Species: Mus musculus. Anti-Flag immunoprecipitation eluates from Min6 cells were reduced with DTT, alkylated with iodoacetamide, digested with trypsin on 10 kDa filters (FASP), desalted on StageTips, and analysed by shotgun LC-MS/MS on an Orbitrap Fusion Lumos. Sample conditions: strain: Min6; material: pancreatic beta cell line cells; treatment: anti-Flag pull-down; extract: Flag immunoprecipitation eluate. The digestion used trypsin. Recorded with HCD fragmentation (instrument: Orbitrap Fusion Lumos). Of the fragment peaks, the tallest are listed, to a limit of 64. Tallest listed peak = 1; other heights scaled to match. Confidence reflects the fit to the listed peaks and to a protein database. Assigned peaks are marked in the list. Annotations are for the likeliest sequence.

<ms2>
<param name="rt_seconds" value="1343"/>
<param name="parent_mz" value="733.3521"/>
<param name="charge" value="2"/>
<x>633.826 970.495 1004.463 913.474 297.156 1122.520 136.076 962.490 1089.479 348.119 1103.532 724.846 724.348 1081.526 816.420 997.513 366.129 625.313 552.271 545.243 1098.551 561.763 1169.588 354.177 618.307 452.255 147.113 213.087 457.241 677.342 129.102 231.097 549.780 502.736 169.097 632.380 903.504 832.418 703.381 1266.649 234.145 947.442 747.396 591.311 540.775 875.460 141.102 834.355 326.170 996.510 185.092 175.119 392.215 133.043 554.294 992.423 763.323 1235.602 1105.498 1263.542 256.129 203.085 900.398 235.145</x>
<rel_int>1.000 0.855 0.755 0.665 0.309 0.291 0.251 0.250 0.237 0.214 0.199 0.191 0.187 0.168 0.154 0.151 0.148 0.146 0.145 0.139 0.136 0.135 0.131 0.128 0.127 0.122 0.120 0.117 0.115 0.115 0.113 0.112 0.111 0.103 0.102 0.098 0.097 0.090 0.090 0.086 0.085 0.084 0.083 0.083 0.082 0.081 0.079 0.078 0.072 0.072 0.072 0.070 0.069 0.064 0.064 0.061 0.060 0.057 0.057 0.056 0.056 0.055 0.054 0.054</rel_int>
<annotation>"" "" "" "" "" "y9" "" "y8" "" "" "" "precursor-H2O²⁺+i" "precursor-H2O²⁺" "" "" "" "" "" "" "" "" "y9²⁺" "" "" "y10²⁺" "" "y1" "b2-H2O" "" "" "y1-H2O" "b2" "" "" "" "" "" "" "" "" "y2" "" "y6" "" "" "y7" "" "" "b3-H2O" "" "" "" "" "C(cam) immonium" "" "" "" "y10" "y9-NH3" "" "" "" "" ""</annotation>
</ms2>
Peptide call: ETIC(cam)SQDERISK
Confidence: 99%
Also possible: none
Monoisotopic mass: 1464.6879 Da; Error: +1.2 ppm; Bond coverage: 7 of 11; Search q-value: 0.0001; Measured neutral mass: 1464.690 Da
Apparently also in the isolation window: LSPAQGPPQAQSSAK/2 at m/z 733.88, with y4 392.22, b6 554.29, y6 591.31, y8 816.42, y9 913.47, y10 970.50, y11 1098.55, y12 1169.59, y13 1266.65